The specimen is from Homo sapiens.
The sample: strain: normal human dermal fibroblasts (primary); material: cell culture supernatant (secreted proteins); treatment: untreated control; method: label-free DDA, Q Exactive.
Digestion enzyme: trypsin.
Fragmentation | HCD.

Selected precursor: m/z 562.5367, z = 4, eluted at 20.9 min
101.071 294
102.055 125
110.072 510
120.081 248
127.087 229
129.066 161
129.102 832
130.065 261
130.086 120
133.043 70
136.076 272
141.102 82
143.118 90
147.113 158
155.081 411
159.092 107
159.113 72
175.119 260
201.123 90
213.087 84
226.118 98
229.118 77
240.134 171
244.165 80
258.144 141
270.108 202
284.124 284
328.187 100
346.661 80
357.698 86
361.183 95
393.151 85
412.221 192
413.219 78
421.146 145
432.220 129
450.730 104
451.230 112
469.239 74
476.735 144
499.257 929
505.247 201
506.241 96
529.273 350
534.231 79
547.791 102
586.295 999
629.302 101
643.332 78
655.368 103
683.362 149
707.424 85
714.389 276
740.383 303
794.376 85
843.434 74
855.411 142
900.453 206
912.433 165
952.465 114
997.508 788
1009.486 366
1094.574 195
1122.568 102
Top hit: GAPGFRGPAGPN[Deamidated]GIPGEKGPAGER
ID confidence: 0.99
Mods: deamidation on N12
Elemental formula: C97H151N31O31
Precursor error: -0.7 ppm
Intensity explained: 58%
Cleavages seen: 13 of 23
Protein match: Collagen alpha-1(III) chain (COL3A1, P02461)
Protein positions: 486-509
Species: Homo sapiens
Ions assigned: {"a2": 101.071, "imm. E": 102.055, "imm. F": 120.081, "internal PG-CO": 127.087, "b2": 129.066, "internal PG": 155.081, "y1": 175.119, "internal PN[Deamidated]": 213.087, "b3": 226.118, "internal EK-H2O": 240.134, "internal EK": 258.144, "internal GPN[Deamidated]": 270.108, "internal PGE": 284.124, "y7^2": 357.698, "y3": 361.183, "internal PGEK": 412.221, "y4": 432.220, "y9^2": 450.730, "y9^2 M+1": 451.230, "internal PGEKG": 469.239, "y10^2": 499.257, "y5": 529.273, "y6": 586.295, "b7": 643.332, "y7": 714.389, "b8": 740.383, "y8": 843.434, "y9": 900.453, "y10": 997.508}